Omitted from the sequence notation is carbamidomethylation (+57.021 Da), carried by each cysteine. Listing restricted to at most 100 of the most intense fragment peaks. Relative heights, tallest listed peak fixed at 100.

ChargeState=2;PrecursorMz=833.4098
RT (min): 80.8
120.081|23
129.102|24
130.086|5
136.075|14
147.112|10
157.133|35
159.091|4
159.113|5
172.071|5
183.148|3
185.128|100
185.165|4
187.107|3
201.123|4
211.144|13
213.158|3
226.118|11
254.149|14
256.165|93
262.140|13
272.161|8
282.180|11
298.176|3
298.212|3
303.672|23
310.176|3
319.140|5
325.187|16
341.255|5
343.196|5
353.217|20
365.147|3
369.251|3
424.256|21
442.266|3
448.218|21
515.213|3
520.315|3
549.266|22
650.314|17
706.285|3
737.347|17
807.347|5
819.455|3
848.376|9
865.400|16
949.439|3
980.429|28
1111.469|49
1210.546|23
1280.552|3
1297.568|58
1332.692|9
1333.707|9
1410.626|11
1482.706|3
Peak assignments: y1-H2O (129.102) | y1-NH3 (130.086) | y1 (147.112) | a2 (157.133) | imm(W) (159.091) | int. SV-CO (159.113) | b2 (185.128) | int. SV (187.107) | int. LS (201.123) | int. ALS-H2O (254.149) | b3 (256.165) | y2 (262.140) | int. ALS (272.161) | a4 (341.255) | int. AALS (343.196) | b4 (369.251) | y3 (448.218) | y4 (549.266) | y5 (650.314) | y6 (737.347) | y7-NH3 (848.376) | y7 (865.400) | y8 (980.429) | y9 (1111.469) | y10 (1210.546) | y11-NH3 (1280.552) | y11 (1297.568)
Candidate: LAALSVMDQSTTWDK
Confidence in the match: 0.99
PTMs: none | Error: -1.8 ppm | Bonds covered: 13 of 14 | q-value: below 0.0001 | Protein match: Serine hydrolase (IGS65_003695, A0AAX1K4A0) | Organism: Streptococcus mutans | Neutral mass: 1664.805 Da | Stretches of unproven order: L1-A2

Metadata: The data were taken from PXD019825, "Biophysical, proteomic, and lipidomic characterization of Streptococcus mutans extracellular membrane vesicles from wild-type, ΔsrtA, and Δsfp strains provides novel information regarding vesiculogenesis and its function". The material is from Streptococcus mutans serotype C. Experimental condition: material: cytoplasmic membrane; medium: Terleckyj defined medium; genotype: wild type. The proteins were cleaved with trypsin. The mass spectrometer used for acquisition was Q Exactive HF.